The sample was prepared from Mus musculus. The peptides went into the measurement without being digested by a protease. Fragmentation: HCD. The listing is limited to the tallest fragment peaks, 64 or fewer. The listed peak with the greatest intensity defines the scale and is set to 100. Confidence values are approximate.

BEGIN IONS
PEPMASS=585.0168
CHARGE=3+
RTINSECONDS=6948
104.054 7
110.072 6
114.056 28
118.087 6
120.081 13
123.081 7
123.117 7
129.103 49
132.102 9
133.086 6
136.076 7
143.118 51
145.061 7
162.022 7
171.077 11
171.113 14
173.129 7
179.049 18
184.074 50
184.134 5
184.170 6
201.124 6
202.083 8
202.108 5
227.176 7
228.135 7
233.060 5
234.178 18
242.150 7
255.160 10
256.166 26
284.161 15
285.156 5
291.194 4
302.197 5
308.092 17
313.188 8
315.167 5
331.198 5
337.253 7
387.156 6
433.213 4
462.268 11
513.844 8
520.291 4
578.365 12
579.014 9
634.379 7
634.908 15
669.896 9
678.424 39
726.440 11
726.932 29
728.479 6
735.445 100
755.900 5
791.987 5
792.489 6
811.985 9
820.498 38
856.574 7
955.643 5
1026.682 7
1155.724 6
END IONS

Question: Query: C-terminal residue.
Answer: L/I = leucine or isoleucine.

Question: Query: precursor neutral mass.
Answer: That works out to 1752.029 Da: (m/z − 1.00728) × 3.

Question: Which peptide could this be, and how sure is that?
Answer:
1) [+42.0106]-AGLNSLEAVKRKIQAL (0.99)

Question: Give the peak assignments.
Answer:
- y1+, 132.10
- y3+, 331.20
- y6+, 728.48
- y7+, 856.57
- y8+, 955.64
- y9+, 1026.68
- y9++, 513.84
- y10+, 1155.72
- y10++, 578.37
- y11++, 634.91
- y12++, 678.42
- y13++, 735.45
- y14++, 791.99
- y15++, 820.50
- b1+, 114.06
- b2+, 171.08
- b3+, 284.16
- y3-H2O+, 313.19
- y13-H2O++, 726.44
- y13-NH3++, 726.93
- y15-NH3++, 811.99
- a3+, 256.17
- prec-H2O+++, 579.01
- GL-CO internal, 143.12
- GL internal, 171.11
- SL-CO internal, 173.13
- NS-H2O internal, 184.07
- SL internal, 201.12
- NS internal, 202.08
- LN internal, 228.14
- IQ internal, 242.15
- GLN internal, 285.16
- LNS internal, 315.17
- y14++ M+1, 792.49